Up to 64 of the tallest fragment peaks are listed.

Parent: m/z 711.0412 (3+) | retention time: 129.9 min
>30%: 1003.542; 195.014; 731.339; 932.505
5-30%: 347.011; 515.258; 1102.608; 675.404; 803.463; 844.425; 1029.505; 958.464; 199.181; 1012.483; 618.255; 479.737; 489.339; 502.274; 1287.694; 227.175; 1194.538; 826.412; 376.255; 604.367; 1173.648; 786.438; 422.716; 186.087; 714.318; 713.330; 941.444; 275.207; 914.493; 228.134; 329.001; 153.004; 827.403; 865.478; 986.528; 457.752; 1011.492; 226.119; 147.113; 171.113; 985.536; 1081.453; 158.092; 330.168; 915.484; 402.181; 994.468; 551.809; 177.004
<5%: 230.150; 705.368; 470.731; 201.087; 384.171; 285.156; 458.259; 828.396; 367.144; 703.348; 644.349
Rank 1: [+42.0106]-MNKTDLVNAVAEQADLTKK
Confidence in the match: 0.90
Other contenders: [+42.0106]-MNKTDVLNAVAEQADLTKK (0.10)
The order of two neighbouring residues is in doubt.
Error: +1.3 ppm
Explained intensity: 65%
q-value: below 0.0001
Protein match: HU family DNA-binding protein (D7S40_03100, A0A641ABM2)
Position in protein: 1-19
Order not shown by the fragments: M1-V7
Fragment ions (top candidate): 147.11 y1 +K | 275.21 y2 +K | 376.26 y3 +T | 489.34 y4 +L | 604.37 y5 +D | 675.40 y6 +A | 803.46 y7 +Q | 932.51 y8 +E | 1003.54 y9 +A | 502.27 y9^2 | 1102.61 y10 +V | 551.81 y10^2 | 1173.65 y11 +A | 1287.69 y12 +N | 644.35 y12^2 | 844.43 b7 | 422.72 b7^2 | 958.46 b8 +N | 479.74 b8^2 | 1029.51 b9 +A | 515.26 b9^2 | 786.44 y7-NH3 | 914.49 y8-H2O | 915.48 y8-NH3 | 457.75 y8-H2O^2 | 985.54 y9-H2O | 826.41 b7-H2O | 827.40 b7-NH3 | 941.44 b8-NH3 | 470.73 b8-H2O^2 | 1011.49 b9-H2O | 1012.48 b9-NH3 | 705.37 precursor-NH3^3 | 158.09 internal-NA-CO | 171.11 internal-AV | 186.09 internal-NA | 201.09 internal-AE | 230.15 internal-KT | 285.16 internal-VNA | 330.17 internal-TDL | 458.26 internal-KTDL

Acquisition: Sample origin: Staphylococcus aureus. Sample conditions: material: cytoplasmic proteins; method: label-free nanoLC-MS/MS. Proteins were subjected to digestion with trypsin.